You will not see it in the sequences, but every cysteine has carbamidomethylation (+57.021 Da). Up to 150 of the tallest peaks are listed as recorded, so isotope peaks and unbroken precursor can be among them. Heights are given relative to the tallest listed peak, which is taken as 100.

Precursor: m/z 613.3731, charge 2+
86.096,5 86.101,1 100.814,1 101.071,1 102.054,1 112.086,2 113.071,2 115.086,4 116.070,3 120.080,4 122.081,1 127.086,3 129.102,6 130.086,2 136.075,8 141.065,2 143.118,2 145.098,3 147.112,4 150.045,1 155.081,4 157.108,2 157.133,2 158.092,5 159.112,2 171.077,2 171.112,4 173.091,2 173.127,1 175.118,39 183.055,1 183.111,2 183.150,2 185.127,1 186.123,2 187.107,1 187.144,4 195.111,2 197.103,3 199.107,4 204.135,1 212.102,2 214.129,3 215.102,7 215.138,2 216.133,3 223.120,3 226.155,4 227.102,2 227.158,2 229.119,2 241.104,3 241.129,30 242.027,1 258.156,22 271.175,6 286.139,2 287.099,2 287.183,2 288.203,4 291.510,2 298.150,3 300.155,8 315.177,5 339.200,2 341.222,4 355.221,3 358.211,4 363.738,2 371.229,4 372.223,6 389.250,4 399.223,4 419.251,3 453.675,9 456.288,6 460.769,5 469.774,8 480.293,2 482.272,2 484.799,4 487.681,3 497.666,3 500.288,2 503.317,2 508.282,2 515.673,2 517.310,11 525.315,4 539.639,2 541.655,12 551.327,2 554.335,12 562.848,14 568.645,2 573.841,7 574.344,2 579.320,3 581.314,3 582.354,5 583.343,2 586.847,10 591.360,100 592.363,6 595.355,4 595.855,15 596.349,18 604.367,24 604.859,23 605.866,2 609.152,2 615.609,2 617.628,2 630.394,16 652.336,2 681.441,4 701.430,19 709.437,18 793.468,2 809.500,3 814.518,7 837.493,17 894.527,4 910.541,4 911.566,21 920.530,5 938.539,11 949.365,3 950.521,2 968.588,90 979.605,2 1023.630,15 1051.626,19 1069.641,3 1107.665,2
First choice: TRGPLALQTLR
Confidence: 0.99
Molecular formula: C53H96N18O15 | Share of listed intensity explained: 61% | Backbone bonds with an ion: 10 of 10 | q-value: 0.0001 | Observed mass: 1224.732 Da | Residues whose order the peaks leave open: none
Interpreted peaks:
86.10,immonium L/I
101.07,immonium Q
112.09,immonium R-17
127.09,int GP-28
155.08,int GP
157.11,y1-18
157.13,int LA-28
158.09,y1-17
175.12,y1
185.13,int LA
187.14,int TL-28
214.13,int RG
215.14,int TL
241.13,b2-17
258.16,b2
271.18,y2-17
287.18,a3
288.20,y2
298.15,b3-17
315.18,b3
339.20,int GPLA
355.22,b7^2
372.22,y3-17
389.25,y3
419.25,b8^2
456.29,y8^2
460.77,b9-18^2
469.77,b9^2
484.80,y9^2
500.29,y4-17
508.28,b5-17
517.31,y4
525.32,b5
554.34,y10-17^2
562.85,y10^2
579.32,b6-17
596.35,b6
604.37,parent-18^2
604.86,parent-17^2
630.39,y5
681.44,a7
701.43,y6
709.44,b7
809.50,a8
814.52,y7
837.49,b8
910.54,a9
911.57,y8
920.53,b9-18
938.54,b9
968.59,y9
1023.63,a10
1051.63,b10
1107.67,y10-17

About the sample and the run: Material from Lathyrus oleraceus was analysed. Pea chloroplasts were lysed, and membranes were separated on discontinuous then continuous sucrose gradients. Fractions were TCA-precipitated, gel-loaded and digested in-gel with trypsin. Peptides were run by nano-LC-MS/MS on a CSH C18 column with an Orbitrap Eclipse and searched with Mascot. Experimental condition: material: chloroplast membrane fraction; extract: sucrose gradient membrane fraction, in-gel tryptic digest. The digestion used trypsin. Instrument of acquisition: Orbitrap Eclipse.